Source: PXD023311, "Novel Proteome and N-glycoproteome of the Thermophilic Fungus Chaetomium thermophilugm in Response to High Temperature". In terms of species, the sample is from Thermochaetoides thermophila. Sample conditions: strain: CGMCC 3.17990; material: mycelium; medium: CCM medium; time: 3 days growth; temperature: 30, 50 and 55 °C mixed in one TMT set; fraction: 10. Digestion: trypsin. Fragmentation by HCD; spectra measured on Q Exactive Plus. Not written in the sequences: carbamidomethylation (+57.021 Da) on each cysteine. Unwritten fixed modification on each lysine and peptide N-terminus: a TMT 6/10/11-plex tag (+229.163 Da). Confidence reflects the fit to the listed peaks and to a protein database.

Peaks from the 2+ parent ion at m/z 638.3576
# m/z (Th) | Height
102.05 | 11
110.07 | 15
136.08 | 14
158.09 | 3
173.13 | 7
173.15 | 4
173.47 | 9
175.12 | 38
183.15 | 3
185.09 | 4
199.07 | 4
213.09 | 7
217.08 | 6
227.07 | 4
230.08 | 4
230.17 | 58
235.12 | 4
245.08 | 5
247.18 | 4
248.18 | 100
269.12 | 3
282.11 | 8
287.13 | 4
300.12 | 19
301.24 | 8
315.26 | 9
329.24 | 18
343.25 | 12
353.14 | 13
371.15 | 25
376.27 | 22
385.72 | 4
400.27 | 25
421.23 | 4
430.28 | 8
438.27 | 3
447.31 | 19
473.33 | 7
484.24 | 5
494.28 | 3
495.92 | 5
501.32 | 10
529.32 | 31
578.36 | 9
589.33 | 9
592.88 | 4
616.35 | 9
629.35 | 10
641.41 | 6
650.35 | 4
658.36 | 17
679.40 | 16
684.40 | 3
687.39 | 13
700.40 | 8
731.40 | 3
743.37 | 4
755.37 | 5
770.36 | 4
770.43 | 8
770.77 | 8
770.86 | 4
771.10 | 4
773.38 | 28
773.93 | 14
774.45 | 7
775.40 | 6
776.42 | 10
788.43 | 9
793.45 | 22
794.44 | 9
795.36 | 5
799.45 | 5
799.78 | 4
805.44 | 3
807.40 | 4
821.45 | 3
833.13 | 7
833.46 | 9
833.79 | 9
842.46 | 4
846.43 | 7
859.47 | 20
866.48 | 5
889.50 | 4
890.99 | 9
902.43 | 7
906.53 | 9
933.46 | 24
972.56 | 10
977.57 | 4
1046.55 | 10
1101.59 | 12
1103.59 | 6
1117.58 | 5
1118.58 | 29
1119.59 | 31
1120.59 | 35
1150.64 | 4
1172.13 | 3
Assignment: LSAGETALER - 0.99
Molecular formula: C51[13C]4H95N14[15N]O19
Calculated mass: 1274.7033 Da
Error: -2.1 ppm
Share of listed intensity explained: 26%
Bonds covered: 8 of 9
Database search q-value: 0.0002
Organism: Chaetomium thermophilum
Fragment ions: 102.05 E immonium, 158.09 y1-NH3, 175.12 y1, 230.17 cleaved tag, 287.13 y2-NH3, 315.26 a1, 343.25 b1, 430.28 b2, 473.33 a3, 501.32 b3, 589.33 y5, 629.35 p-H2O++, 687.39 b5, 770.43 b6-H2O, 775.40 y7, 788.43 b6, 846.43 y8, 859.47 b7, 933.46 y9, 972.56 b8, 1101.59 b9